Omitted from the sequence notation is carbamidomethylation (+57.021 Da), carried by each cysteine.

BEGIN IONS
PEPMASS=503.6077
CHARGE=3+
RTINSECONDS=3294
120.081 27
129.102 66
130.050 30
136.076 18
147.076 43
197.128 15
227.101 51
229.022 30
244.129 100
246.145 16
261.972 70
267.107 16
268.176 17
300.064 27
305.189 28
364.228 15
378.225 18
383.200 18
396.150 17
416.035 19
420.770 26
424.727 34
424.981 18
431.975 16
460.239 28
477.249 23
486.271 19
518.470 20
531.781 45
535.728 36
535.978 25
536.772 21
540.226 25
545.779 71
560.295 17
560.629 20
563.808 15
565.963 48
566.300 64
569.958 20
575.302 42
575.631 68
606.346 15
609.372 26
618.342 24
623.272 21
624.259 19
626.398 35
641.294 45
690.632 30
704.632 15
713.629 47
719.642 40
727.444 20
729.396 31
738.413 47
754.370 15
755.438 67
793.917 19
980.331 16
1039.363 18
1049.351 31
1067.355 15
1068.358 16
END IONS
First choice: KRILDEIEEHNI
Estimated probability: 90%
Elemental formula: C65H109N19O22
Precursor mass error: +1.2 ppm
Explained intensity: 21%
Precursor neutral mass: 1507.801 Da
Residues whose order the peaks leave open: K1-D5, N11-I12
What each peak is: {"y(2)": 246.145, "y(3)": 383.200, "y(5)": 641.294, "y(6)": 754.370, "b(5)": 626.398, "b(6)": 755.438, "b(6)++": 378.225, "b(9)++": 563.808, "y(5)-H2O": 623.272, "y(5)-NH3": 624.259, "b(2)-NH3": 268.176, "b(5)-NH3": 609.372, "b(5)-NH3++": 305.189, "b(6)-NH3": 738.413, "a(6)": 727.444}

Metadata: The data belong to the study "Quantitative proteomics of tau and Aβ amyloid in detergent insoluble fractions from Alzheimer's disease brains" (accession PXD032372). Source species: Homo sapiens. 1% sarkosyl extraction of frontal cortex, 100,000g pellet, trypsin or Lys-N digestion, stable isotope labelled standards, label-free LC-MS/MS on Orbitrap. Conditions of this sample: material: frontal cortex; clinical group: Alzheimer's disease. enzyme=Lys-N. How were the spectra acquired? On Orbitrap Eclipse, using HCD.